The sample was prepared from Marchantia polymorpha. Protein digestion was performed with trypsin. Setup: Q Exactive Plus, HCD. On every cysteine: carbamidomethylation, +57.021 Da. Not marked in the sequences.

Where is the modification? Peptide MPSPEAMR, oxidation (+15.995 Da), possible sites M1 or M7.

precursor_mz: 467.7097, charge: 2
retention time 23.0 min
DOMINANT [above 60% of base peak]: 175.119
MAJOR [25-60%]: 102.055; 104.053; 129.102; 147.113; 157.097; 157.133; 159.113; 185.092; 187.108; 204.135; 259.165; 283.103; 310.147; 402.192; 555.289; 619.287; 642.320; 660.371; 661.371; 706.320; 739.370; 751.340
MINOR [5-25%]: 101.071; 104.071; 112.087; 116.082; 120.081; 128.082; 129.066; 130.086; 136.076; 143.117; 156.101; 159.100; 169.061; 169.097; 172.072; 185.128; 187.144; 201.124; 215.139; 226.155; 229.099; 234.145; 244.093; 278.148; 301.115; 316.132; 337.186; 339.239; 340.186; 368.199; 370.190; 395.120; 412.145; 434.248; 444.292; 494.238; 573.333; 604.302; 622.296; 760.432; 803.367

On the basis of y5++ at 310.147, y5 at 619.287 and y6 at 706.320, the site that fits is M7, not M1. The site of modification is M7; the peptide is MPSPEAM(+15.99)R.

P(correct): 95%
Fragment ions: immonium E (102.055), immonium M (104.053), immonium R-NH3 (112.087), y1 (175.119), b2 (229.099), y5-CH4SO++ (278.148), y5++ (310.147), b3 (316.132), y7-CH4SO++ (370.190), y7++ (402.192), y5-CH4SO (555.289), y5 (619.287), y6-CH4SO (642.320), y6 (706.320), y7-CH4SO (739.370), y7 (803.367)